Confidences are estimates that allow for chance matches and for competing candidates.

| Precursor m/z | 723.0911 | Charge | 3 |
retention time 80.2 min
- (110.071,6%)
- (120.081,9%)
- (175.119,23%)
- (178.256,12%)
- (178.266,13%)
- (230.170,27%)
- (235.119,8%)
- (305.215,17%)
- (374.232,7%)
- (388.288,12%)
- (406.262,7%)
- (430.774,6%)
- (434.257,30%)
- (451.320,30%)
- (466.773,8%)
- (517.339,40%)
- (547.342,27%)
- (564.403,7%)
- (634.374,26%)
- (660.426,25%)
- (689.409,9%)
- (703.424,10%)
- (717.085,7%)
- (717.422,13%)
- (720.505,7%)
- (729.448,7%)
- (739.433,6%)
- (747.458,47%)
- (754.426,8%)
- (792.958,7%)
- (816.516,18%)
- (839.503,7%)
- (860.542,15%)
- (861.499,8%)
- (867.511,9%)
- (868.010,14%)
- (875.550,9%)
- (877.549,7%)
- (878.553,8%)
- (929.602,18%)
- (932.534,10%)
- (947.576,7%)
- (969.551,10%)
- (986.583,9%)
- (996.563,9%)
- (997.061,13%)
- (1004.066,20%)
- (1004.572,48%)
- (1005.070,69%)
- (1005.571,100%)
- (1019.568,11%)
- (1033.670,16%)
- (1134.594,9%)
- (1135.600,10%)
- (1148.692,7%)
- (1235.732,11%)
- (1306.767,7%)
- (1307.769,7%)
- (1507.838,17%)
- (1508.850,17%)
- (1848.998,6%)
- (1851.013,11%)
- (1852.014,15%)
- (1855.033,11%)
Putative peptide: (+304.21)-ELISNASDALEK(+304.21)LR 99%
Formula: C82[13C]14H165N21[15N]4O30 | Calculated monoisotopic mass: 2166.2505 Da | Bond coverage: 10 of 13 | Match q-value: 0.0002 | Protein match: Heat shock protein 75 kDa, mitochondrial (Trap1, Q9CQN1) | Protein positions: 117-130 | Order not fixed by the main ion series: A9-E11, K12-L13
Assigned peaks:
b4: 747.458
y6++: 517.339
b1: 434.257
b2: 547.342
b3: 660.426
y1: 175.119
y11 isotope: 1508.850
y11: 1507.838
cleaved tag: 305.215
y6: 1033.670
y13++ isotope: 868.010
prec-NH3+++: 717.422
b7: 1019.568
y8: 1235.732
b8 isotope: 1135.600
b6: 932.534
y13++: 867.511
b8: 1134.594
b5: 861.499
y11++: 754.426
y7: 1148.692
a1: 406.262
y3: 720.505
prec-H2O+++: 717.085
b4-H2O: 729.448
y9 isotope: 1307.769
y9: 1306.767

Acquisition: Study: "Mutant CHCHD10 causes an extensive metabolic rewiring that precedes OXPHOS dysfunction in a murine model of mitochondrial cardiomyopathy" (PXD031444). The biological material was derived from Mus musculus. Recorded for this sample: material: heart. Cleaved with trypsin. The peptide ions were fragmented by HCD; the mass spectrometer was Orbitrap Fusion Lumos.